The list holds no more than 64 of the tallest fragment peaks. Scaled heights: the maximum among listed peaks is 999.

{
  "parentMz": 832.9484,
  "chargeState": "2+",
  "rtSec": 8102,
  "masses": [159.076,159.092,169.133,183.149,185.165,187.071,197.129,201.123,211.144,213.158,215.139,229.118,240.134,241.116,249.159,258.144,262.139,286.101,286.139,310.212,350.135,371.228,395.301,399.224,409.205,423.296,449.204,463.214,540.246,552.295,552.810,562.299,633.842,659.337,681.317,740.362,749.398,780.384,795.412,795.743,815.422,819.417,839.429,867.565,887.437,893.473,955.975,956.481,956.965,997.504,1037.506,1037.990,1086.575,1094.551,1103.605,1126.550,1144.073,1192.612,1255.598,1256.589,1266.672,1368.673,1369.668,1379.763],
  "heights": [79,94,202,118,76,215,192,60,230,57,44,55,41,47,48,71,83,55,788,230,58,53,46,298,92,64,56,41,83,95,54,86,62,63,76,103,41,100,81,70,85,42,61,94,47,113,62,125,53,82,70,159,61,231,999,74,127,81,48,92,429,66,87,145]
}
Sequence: DAVIYPILVEFTRE
Assignment confidence: high, 99%
Modifications: none; Molecular formula: C78H121N17O23; Calculated monoisotopic mass: 1663.8821 Da; Error: +0.1 ppm; Intensity explained: 54%; Bonds covered: 8 of 13; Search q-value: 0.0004; Specificity: one end was not made by the enzyme; Residues the ladder does not order: D1-A2, E10-E14
Peak assignments: 159.076 a2 | 183.149 internal PI-CO | 185.165 internal VI-CO | 187.071 b2 | 201.123 internal VE-CO | 211.144 internal PI | 213.158 internal VI | 229.118 internal VE | 258.144 a3 | 286.139 b3 | 371.228 a4 | 399.224 b4 | 423.296 internal PILV | 633.842 y10++ | 659.337 b6 | 681.317 y5 | 780.384 y6 | 893.473 y7 | 1086.575 y9-NH3 | 1103.605 y9 | 1266.672 y10 | 1379.763 y11

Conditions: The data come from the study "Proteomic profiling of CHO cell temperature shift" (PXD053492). The sample was sourced from Cricetulus griseus. Recorded for this sample: strain: CHO-K1 (monoclonal antibody producing); material: cells; medium: SFM-II; treatment: 37 °C (no shift). Proteins were proteolysed with trypsin. Instrument = Orbitrap Eclipse; fragmentation = HCD.